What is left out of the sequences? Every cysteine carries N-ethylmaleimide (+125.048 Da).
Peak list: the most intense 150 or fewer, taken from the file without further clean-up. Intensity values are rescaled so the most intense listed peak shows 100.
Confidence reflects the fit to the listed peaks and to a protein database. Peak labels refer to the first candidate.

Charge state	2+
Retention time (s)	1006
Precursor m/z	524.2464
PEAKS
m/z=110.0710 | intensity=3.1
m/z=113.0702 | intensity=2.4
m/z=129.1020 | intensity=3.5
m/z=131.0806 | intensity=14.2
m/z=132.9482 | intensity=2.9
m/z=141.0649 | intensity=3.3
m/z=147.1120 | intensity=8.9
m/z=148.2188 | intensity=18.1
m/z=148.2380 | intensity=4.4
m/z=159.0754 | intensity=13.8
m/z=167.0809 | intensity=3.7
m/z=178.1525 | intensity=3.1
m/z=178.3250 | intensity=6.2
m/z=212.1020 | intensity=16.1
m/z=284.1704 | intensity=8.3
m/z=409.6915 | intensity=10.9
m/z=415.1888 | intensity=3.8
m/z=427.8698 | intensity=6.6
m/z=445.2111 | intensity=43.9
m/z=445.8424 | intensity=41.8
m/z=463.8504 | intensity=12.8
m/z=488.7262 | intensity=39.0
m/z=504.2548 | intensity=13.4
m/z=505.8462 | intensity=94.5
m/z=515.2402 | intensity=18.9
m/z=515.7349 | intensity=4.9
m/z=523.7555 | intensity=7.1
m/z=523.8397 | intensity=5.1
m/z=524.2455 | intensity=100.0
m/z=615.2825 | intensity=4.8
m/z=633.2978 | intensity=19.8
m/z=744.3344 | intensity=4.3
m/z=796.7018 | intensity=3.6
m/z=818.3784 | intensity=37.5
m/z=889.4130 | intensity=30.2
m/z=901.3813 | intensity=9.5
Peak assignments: 147.1120 -> y1 +K, 284.1704 -> y2 +H, 504.2548 -> y4 +GY, 633.2978 -> y5 +E, 818.3784 -> y7 +GQ, 409.6915 -> y7++, 889.4130 -> y8 +A, 445.2111 -> y8++, 488.7262 -> y9++ +S, 159.0754 -> b2 +AS, 415.1888 -> b5 +AGQ, 901.3813 -> b9, 129.1020 -> y1-H2O, 615.2825 -> y5-H2O, 744.3344 -> y6-NH3, 141.0649 -> b2-H2O, 212.1020 -> b3-H2O, 131.0806 -> a2, 515.2402 -> prec-H2O++, 515.7349 -> prec-NH3++, 524.2455 -> prec++, 110.0710 -> H immonium
Match: ASAGQEGYHK, 0.99
Matched intensity: 66%; Backbone bonds with an ion: 7 of 9; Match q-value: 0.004; Protein match: rRNA adenine N(6)-methyltransferase (FGENESH: predicted gene_16.130, A0A0K3CQG8); Species: Rhodotorula toruloides

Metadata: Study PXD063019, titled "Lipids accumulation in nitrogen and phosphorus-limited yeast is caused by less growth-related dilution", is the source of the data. Organisms in this study: Yarrowia lipolytica and Rhodotorula toruloides. Cleaved with trypsin. MS/MS fragmentation: HCD.